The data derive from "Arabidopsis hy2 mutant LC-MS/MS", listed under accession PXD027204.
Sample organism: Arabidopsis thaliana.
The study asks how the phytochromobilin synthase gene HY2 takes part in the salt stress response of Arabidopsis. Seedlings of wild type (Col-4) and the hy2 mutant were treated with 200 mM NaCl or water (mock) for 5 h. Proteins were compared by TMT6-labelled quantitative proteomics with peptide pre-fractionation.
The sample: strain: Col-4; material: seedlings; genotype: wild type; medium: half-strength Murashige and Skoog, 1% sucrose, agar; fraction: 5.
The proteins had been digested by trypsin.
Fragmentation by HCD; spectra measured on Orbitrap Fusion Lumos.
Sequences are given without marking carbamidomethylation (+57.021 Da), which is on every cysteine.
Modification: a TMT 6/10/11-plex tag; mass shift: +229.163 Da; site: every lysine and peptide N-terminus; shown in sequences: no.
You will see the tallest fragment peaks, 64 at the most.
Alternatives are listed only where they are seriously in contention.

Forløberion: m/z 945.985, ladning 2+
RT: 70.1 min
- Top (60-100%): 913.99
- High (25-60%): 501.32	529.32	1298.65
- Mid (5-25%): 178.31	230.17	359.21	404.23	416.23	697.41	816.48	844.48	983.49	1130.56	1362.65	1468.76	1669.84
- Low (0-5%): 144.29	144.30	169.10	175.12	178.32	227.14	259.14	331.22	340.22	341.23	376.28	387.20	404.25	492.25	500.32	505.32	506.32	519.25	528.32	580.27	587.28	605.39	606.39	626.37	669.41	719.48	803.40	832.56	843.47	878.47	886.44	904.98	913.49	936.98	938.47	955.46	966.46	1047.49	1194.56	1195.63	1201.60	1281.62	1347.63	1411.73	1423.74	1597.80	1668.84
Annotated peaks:
ion	m/z
y1 +R	175.12
y3 +QT	404.23
y4 +D	519.25
y7 +GNI	803.40
y9 +PM(+15.99)	1047.49
y10 +F	1194.56
y12 +PA	1362.65
b1 +E	359.21
b2 +G	416.23
b3 +L	529.32
b4 +P	626.37
b5 +A	697.41
b6 +F	844.48
y2-17	259.14
y3-17	387.20
y8-64	886.44
y9-64	983.49
y10-64	1130.56
y11-64	1201.60
y12-64	1298.65
y13-64	1411.73
y14-64	1468.76
b10-64	1195.63
b12-64	1423.74
a1	331.22
a3	501.32
a5	669.41
a6	816.48
prec-64(2+)	913.99
prec-18(2+)	936.98
cleaved tag	230.17
Assignment: EGLPAFPM(+15.99)GNIDQTR
Assignment confidence: 99%
Other candidates: -
Modifications: oxidation on M8 | Explained intensity: 83% | Bonds covered: 10 of 14 | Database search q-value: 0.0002 | Protein: Ketol-acid reductoisomerase, chloroplastic (At3g58610, Q05758) | Residues: 420-434 | Organism: Arabidopsis thaliana | Order not fixed by the main ion series: P7-M8, G9-I11, Q13-T14